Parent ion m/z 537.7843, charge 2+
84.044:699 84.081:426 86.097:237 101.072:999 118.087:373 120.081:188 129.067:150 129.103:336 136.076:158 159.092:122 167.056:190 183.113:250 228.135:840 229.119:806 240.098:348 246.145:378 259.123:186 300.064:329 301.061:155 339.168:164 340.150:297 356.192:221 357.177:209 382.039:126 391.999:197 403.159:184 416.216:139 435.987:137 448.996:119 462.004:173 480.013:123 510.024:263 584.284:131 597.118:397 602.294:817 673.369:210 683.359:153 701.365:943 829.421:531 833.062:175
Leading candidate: KASEWVQQV
Conf.: almost certain, 99%
Calculated monoisotopic mass: 1073.5506 Da
Bond coverage: 5 of 8
Residues the ladder does not order: K1-E4
Fragment assignments: 101.072 immonium Q, 701.365 b6, 228.135 y2-H2O, 602.294 b5, 229.119 y2-NH3, 84.044 immonium E-H2O, 829.421 b7, 84.081 immonium K-NH3, 246.145 y2, 118.087 y1, 183.113 b2-NH3, 356.192 y3-H2O, 673.369 a6, 357.177 y3-NH3, 403.159 int. SEW, 683.359 b6-H2O, 416.216 b4, 584.284 b5-H2O, 159.092 immonium W

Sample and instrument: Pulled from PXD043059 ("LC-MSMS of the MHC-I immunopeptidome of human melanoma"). Taxonomy: Homo sapiens. The sample: extract: MHC class I immunoprecipitated peptides. Keep in mind that nobody digested this sample with a protease before measuring it. Instrument for these spectra: orbitrap.